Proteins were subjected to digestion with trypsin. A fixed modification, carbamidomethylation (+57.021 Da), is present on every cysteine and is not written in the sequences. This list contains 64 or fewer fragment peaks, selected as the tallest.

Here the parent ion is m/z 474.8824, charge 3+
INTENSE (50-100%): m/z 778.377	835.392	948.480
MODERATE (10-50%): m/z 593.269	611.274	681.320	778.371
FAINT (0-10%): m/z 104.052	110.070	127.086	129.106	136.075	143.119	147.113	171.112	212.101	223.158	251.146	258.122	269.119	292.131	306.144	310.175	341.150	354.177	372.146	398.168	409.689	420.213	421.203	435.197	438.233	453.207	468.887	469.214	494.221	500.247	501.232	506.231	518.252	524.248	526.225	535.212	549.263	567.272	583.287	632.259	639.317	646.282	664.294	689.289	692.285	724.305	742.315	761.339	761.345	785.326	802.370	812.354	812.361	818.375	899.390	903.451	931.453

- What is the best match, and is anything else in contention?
  HIDSASMYQNEK, secure, 99%

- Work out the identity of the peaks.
  681.320 is y5+; 611.274 is b6+; 593.269 is b6-H2O+; 518.252 is y4+; 812.361 is y6+; 742.315 is b7+; 664.294 is y5-NH3+; 524.248 is b5+; 453.207 is b4+; 506.231 is b5-H2O+; 469.214 is precursor-NH3+++; 501.232 is y4-NH3+; 468.887 is precursor-H2O+++; 136.075 is Imm-Y; 724.305 is b7-H2O+; 899.390 is y7+; 147.113 is y1+; 104.052 is Imm-M; 251.146 is b2+; 435.197 is b4-H2O+; 500.247 is y4-H2O+; 372.146 is int QNE; 223.158 is a2+; 398.168 is y6-NH3++; 535.212 is int YQNE; 110.070 is Imm-H; 583.287 is a6+; 306.144 is b6++

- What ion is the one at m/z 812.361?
  The identity of the m/z 812.361 peak is y6+: the last 6 residues (MYQNEK), charge 1+.